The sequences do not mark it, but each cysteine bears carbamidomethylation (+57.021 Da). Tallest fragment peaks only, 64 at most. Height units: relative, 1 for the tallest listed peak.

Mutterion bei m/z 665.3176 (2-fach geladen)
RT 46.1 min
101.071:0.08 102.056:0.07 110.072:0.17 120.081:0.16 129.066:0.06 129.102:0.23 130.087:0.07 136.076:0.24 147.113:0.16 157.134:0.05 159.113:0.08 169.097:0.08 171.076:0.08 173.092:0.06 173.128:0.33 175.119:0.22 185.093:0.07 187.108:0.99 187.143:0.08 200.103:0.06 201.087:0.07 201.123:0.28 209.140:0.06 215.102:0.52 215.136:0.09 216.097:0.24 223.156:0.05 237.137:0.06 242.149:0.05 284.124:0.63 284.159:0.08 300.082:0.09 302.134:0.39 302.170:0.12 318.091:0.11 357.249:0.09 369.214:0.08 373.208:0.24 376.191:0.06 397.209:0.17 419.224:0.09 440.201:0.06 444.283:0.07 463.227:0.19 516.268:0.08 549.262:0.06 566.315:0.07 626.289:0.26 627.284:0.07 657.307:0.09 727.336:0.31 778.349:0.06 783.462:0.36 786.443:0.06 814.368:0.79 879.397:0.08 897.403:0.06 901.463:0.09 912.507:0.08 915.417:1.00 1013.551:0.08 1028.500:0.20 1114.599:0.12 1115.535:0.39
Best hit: DVSLTSTYSNSR [near certain, 99%]
PTMs: none
Molecular formula: C54H88N16O23
Explained intensity: 64%
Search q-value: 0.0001
Protein's organism: Giardia intestinalis
Order taken from the database: D1-V2, N10-S11
Fragment annotation:
mz,ion
136.076,imm. Y
173.128,internal SL-CO
175.119,y1
187.108,a2
201.123,internal SL
215.102,b2
284.124,b3-H2O
284.159,internal SLT-H2O
302.134,b3
302.170,internal SLT
376.191,y3
397.209,b4-H2O
463.227,y4
516.268,b5
549.262,y10-H2O^2+
626.289,y5
727.336,y6
814.368,y7
897.403,y8-H2O
915.417,y8
1028.500,y9
1115.535,y10

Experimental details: Species: Giardia lamblia ATCC 50803. The sample: material: trophozoite cells; medium: TYI-S-33; strain: WB-C6; genotype: parental, metronidazole sensitive. For digestion, trypsin was used. Measured on Q Exactive Plus (HCD).